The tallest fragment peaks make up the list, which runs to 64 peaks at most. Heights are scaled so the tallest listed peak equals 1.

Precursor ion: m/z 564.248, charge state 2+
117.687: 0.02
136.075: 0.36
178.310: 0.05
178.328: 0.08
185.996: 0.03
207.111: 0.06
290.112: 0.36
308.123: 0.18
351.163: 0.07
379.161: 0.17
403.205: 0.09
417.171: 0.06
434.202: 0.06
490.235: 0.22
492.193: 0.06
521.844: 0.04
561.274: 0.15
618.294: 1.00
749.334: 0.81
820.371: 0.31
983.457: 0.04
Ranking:
  GSYAMGASGNGR: 0.99
Mods: none
Share of listed intensity explained: 90%
Backbone bonds with an ion: 6 of 11
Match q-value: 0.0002
Measured neutral mass: 1126.481 Da
Annotated peaks:
136.075  immonium Y
290.112  b3-H2O
308.123  b3
351.163  a4
379.161  b4
403.205  y4
490.235  y5
492.193  b5-H2O
561.274  y6
618.294  y7
749.334  y8
820.371  y9

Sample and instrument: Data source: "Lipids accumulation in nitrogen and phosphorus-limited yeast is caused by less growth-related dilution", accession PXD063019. Species listed for the study: Yarrowia lipolytica and Rhodotorula toruloides. The sample: strain: IFO0880; material: cells; method: label-free data-dependent acquisition, Orbitrap Fusion Lumos. The proteins had been digested by trypsin. Precursor fragmentation: HCD.